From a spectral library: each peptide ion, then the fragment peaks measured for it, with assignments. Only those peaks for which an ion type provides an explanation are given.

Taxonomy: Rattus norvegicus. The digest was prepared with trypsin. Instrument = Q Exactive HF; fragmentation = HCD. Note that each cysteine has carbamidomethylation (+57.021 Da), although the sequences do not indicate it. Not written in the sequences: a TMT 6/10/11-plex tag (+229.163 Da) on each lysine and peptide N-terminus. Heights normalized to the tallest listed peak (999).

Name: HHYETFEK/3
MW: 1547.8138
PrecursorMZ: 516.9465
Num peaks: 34
102.055 34 E immonium
110.072 801 H immonium
120.081 198 F immonium
136.076 999 Y immonium
221.130 113 internal TF-28
230.171 402 intact tag
249.125 47 internal TF
252.648 483 b2(2+)
265.119 62 internal YE-28
273.136 37 internal HY-28
277.120 37 internal FE
293.114 94 internal YE
301.132 67 internal HY
334.181 251 b3(2+)
339.235 111 a1
367.229 816 b1
376.276 610 y1
398.700 426 b4(2+)
440.222 251 b5-18(2+)
449.227 123 b5(2+)
476.293 129 a2
487.309 81 y2-18
504.289 857 b2
505.319 620 y2
510.938 49 precursor-18(3+)
652.387 492 y3
667.353 51 b3
735.423 66 y4-18
753.437 529 y4
796.394 79 b4
864.470 116 y5-18
865.458 44 y5-17
882.473 282 y5
1045.537 55 y6
Confidence: 0.99

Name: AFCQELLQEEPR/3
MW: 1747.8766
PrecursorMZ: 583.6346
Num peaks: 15
101.072 207 Q immonium
102.055 287 E immonium
120.081 999 F immonium
175.119 193 y1
230.171 619 intact tag
255.145 114 y2-17
272.172 361 y2
448.276 178 b2
530.255 136 y4
608.311 241 b3
658.308 265 y5
736.356 182 b4
771.401 345 y6
865.409 395 b5
884.491 137 y7
Confidence: 0.99

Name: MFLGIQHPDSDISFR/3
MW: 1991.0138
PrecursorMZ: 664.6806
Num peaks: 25
101.071 177 Q immonium
110.072 999 H immonium
120.081 102 F immonium
175.119 100 y1
213.087 46 internal PD
230.170 242 intact tag
361.212 63 b1
409.224 36 y3
415.147 51 internal PDSD
468.725 62 y8(2+)
508.279 79 b2
522.305 180 y4
528.245 38 y9-18(2+)
528.802 42 b7(2+)
577.319 40 b8(2+)
621.364 72 b3
678.386 418 b4
724.363 238 y6
763.474 57 a5
791.471 277 b5
839.389 124 y7
919.533 400 b6
936.442 686 y8
1056.575 54 b7
1073.505 82 y9
Confidence: 0.99